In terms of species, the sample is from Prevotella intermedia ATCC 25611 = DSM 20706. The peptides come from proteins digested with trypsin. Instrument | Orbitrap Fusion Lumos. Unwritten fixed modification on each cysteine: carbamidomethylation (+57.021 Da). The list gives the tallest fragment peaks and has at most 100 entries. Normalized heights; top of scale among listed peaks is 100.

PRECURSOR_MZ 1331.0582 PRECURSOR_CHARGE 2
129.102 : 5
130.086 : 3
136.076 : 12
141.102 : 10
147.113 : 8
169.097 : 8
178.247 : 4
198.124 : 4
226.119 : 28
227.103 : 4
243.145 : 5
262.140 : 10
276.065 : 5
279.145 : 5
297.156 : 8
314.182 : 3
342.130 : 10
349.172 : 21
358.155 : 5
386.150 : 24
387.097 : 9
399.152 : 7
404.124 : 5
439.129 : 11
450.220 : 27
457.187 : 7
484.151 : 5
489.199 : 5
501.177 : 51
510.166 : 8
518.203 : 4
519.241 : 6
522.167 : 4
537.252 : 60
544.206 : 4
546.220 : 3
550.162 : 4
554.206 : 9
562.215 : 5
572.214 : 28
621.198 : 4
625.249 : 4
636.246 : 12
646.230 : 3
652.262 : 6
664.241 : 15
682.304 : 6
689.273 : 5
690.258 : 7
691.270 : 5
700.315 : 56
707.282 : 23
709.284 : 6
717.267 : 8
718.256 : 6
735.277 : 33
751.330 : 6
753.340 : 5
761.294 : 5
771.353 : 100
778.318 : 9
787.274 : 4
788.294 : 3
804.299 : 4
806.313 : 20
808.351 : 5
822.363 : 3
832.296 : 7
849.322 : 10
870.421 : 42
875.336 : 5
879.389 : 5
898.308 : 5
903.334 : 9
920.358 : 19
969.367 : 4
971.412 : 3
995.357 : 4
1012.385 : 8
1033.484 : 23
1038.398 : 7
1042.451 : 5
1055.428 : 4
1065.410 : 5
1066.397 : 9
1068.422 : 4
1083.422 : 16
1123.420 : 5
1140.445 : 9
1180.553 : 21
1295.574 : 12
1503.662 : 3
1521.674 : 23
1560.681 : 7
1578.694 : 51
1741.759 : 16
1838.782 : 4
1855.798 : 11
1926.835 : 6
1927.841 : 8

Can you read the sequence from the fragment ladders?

Neutral mass 2660.102 Da (precursor m/z 1331.0582, 2+).

For the y series, read from the C-terminus and start from water plus a proton (19.018):
y1 147.113: +128.095 = K
y2 262.140: +115.027 = D
y3 349.172: +87.032 = S
y4 450.220: +101.048 = T
y5 537.252: +87.032 = S
y6 700.315: +163.063 = Y
y7 771.353: +71.038 = A
y8 870.421: +99.068 = V
y9 1033.484: +163.063 = Y
y10 1180.553: +147.069 = F
y11 1295.574: +115.021 = D
y13 1521.674: +226.100 = a gap that fits E + P (order open)
y14 1578.694: +57.020 = G
y15 1741.759: +163.065 = Y
y16 1855.798: +114.039 = N
y17 1926.835: +71.037 = A
MH+ minus the last y ion: 734.27 = a gap, not read here

b series, N-terminal residue first, counted from a proton (1.007):
b2 169.097: +168.090 = a gap that fits A + P (order open)
b3 297.156: +128.059 = Q
b4 457.187: +160.031 = C(+57.02)
b5 572.214: +115.027 = D
b6 735.277: +163.063 = Y
b7 806.313: +71.036 = A
b8 920.358: +114.045 = N
b9 1083.422: +163.064 = Y
b10 1140.445: +57.023 = G

Reading, N- to C-terminus: [168.090]QCDYANYG[226.100]DFYVAYSTSDK (unresolved stretches are given as masses).

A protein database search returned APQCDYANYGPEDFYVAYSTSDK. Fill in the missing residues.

168.090 Da is AP, whose residues add up to 168.090.
226.100 Da is PE, whose residues add up to 226.095.
Total: 2660.101 Da calculated, 2660.102 Da from the precursor.

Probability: 99%
Identified fragments: 129.102 (y1-H2O); 130.086 (y1-NH3); 136.076 (Imm-Y); 141.102 (a2); 147.113 (y1); 169.097 (b2); 198.124 (int PQ-CO); 226.119 (int PQ); 227.103 (int PE); 262.140 (y2); 276.065 (int CD); 279.145 (b3-H2O); 297.156 (b3); 342.130 (int PED); 349.172 (y3); 386.150 (int PQC); 399.152 (int GPED); 404.124 (int QCD); 439.129 (int CDY); 450.220 (y4); 457.187 (b4); 489.199 (int PEDF); 501.177 (int PQCD); 510.166 (int CDYA); 519.241 (y5-H2O); 537.252 (y5); 554.206 (b5-H2O); 572.214 (b5); 652.262 (int PEDFY); 664.241 (int PQCDY); 682.304 (y6-H2O); 700.315 (y6); 707.282 (a6); 717.267 (b6-H2O); 718.256 (b6-NH3); 735.277 (b6); 751.330 (int PEDFYV); 753.340 (y7-H2O); 771.353 (y7); 778.318 (a7); 806.313 (b7); 870.421 (y8); 903.334 (b8-NH3); 920.358 (b8); 1033.484 (y9); 1055.428 (a9); 1065.410 (b9-H2O); 1066.397 (b9-NH3); 1083.422 (b9); 1123.420 (b10-NH3); 1140.445 (b10); 1180.553 (y10); 1295.574 (y11); 1503.662 (y13-H2O); 1521.674 (y13); 1560.681 (y14-H2O); 1578.694 (y14); 1741.759 (y15); 1838.782 (y16-NH3); 1855.798 (y16); 1926.835 (y17); 1927.841 (y17 isotope)